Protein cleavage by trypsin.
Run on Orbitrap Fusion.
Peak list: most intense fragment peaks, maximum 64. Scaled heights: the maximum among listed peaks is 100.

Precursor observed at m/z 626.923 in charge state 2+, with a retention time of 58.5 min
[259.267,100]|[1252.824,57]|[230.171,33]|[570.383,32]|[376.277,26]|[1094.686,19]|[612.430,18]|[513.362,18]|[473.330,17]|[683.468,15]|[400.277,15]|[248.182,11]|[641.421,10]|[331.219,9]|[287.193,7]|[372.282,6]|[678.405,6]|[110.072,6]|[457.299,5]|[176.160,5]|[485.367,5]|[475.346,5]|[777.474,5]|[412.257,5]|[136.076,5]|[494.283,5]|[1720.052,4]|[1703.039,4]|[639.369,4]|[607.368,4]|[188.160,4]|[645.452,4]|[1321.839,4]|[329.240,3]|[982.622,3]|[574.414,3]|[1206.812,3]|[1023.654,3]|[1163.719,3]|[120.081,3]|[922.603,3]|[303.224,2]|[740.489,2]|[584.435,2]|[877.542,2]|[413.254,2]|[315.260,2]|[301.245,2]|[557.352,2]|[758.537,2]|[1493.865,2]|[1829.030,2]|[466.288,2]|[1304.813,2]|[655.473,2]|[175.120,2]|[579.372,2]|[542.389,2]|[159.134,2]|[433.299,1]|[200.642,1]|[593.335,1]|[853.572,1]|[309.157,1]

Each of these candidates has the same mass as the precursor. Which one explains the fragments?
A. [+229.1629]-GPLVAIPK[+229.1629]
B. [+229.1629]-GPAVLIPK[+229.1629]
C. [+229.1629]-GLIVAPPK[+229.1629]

C, that is, [+229.1629]-GLIVAPPK[+229.1629]. Series b and y, matched ions: 3 for A, 3 for B and 11 for C.

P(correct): 99%
Explained peaks:
- 230.171: intact tag
- 287.193: b(1)
- 372.282: a(2)
- 376.277: y(1)
- 400.277: b(2)
- 473.330: y(2)
- 485.367: a(3)
- 513.362: b(3)
- 570.383: y(3)
- 584.435: a(4)
- 612.430: b(4)
- 641.421: y(4)
- 655.473: a(5)
- 683.468: b(5)
- 740.489: y(5)
- 853.572: y(6)